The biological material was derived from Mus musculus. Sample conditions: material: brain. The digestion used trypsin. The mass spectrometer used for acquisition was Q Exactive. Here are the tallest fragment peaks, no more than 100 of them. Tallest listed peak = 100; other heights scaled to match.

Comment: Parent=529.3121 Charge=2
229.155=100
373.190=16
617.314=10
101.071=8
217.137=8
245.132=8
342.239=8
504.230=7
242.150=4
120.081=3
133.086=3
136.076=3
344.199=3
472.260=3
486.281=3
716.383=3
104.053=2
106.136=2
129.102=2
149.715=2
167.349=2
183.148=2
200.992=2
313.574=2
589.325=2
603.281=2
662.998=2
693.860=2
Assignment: MLQMLVLPL (0.99)
Elemental formula: C49H88N10O11S2
Calculated mass: 1056.6075 Da
Precursor mass error: +2.0 ppm
Cleavages seen: 6 of 8
Cleavage: one end was not made by the enzyme
Order not fixed by the main ion series: M1-L2, P8-L9
Ion assignments: y2 (229.155) | y3 (342.239) | b2 (245.132) | b3 (373.190) | b4 (504.230) | b5 (617.314) | b6 (716.383) | a2 (217.137) | internal LQ (242.150) | internal MLV (344.199) | internal QMLV (472.260) | Imm-Q (101.071) | Imm-M (104.053)